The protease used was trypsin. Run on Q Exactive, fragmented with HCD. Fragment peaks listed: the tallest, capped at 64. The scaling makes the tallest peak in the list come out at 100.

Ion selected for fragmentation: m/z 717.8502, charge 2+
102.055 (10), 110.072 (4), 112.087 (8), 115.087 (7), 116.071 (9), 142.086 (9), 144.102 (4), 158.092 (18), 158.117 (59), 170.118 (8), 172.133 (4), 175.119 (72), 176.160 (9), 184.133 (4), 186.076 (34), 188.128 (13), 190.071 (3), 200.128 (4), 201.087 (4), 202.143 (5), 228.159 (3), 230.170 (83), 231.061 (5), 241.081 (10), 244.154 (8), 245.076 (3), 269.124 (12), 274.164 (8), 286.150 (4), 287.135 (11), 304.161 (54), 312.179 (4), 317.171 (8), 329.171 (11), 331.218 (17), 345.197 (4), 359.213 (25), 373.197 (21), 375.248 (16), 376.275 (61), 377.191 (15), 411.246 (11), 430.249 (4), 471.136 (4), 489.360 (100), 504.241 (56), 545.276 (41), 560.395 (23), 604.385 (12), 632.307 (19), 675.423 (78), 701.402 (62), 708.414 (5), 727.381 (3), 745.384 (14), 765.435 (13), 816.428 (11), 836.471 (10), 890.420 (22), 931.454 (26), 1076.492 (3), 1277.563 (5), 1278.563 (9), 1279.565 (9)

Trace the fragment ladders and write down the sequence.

Precursor (2+) at m/z 717.8502: neutral mass 1433.686 Da.

y series, read from the C-terminus, beginning at water plus a proton (19.018):
y1 175.119: +156.101 = R
y2 304.161: +129.042 = E
y4 504.241: +200.080 = a gap that could be A + E
y(n) 890.420: +386.179 = unidentified residues
y(n) 1076.492: +186.072 = a gap that could be W, or A + D, or E + G
Difference between MH+ and the last y ion: 358.20 = E with the terminal +229.16

b ions: N-terminus first, starting mass one proton (1.007):
b1 359.213: +358.206 = E with the terminal +229.16
b2 430.249: +71.036 = A
b3 545.276: +115.027 = D
b4 632.307: +87.031 = S
b6 816.428: +184.121 = a gap that could be A + L/I
b7 931.454: +115.026 = D

Partial sequence: [TMT6plex]-EADS(184.121 Da)D(200.080 Da)ER.

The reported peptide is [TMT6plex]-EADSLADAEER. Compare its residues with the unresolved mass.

184.121 = LA (calculated 184.121)
200.080 = AE (calculated 200.080)
The peptide's calculated mass is 1433.684 Da.

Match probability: 99%
Labelled peaks:
102.055 imm. E
112.087 imm. R-NH3
158.092 y1-NH3
175.119 y1
230.170 tag ion
286.150 y2-H2O
287.135 y2-NH3
304.161 y2
331.218 a1
359.213 b1
430.249 b2
504.241 y4
545.276 b3
632.307 b4
727.381 b5-H2O
816.428 b6
890.420 y8
931.454 b7
1076.492 y10